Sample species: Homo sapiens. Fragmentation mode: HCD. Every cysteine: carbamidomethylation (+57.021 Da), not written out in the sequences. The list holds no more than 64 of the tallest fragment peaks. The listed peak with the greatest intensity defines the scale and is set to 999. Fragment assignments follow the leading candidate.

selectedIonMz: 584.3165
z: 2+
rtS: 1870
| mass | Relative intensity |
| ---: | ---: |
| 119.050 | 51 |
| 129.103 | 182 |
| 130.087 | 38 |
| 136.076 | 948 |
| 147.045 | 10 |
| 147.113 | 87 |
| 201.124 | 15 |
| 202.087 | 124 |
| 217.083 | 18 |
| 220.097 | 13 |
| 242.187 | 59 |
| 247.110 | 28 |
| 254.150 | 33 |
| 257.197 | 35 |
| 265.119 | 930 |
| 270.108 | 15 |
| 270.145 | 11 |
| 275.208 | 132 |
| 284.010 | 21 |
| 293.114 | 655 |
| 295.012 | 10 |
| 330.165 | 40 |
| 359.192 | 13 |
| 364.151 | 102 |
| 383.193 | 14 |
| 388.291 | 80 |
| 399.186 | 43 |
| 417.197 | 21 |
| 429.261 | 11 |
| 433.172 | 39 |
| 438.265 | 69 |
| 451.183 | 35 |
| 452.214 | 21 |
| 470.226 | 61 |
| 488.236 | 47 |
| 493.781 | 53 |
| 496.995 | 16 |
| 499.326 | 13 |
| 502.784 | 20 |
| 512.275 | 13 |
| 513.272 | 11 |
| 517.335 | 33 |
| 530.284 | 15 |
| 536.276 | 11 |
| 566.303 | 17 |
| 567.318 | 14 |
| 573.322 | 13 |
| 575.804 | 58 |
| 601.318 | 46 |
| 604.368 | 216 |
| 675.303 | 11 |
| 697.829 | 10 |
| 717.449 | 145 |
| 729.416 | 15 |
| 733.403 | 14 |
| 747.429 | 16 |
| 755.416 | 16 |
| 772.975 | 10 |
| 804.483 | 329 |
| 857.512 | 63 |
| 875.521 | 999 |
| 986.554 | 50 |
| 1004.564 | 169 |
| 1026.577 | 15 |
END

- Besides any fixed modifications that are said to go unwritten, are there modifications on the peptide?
  None to report.

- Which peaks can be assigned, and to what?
  y1-H2O 129.103; y1-NH3 130.087; imm(Y) 136.076; y1 147.113; internal SL 201.124; internal SE 217.083; internal IK 242.187; y2-H2O 257.197; a2 265.119; y2 275.208; b2 293.114; internal LSE 330.165; internal ASLS 359.192; b3 364.151; y3 388.291; internal SLSE 417.197; y8-H2O 2+ 429.261; b4-H2O 433.172; y8 2+ 438.265; b4 451.183; y9-H2O 2+ 493.781; y4-H2O 499.326; y9 2+ 502.784; y4 517.335; prec-NH3 2+ 575.804; y5 604.368; y6 717.449; y7 804.483; y8-H2O 857.512; y8 875.521; y9-H2O 986.554; y9 1004.564

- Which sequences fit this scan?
  * YEASLSEIKK (confident)

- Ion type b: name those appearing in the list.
  b2, b3 and b4.

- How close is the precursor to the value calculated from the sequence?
  Error in ppm: +0.1 (calculated m/z 584.3164).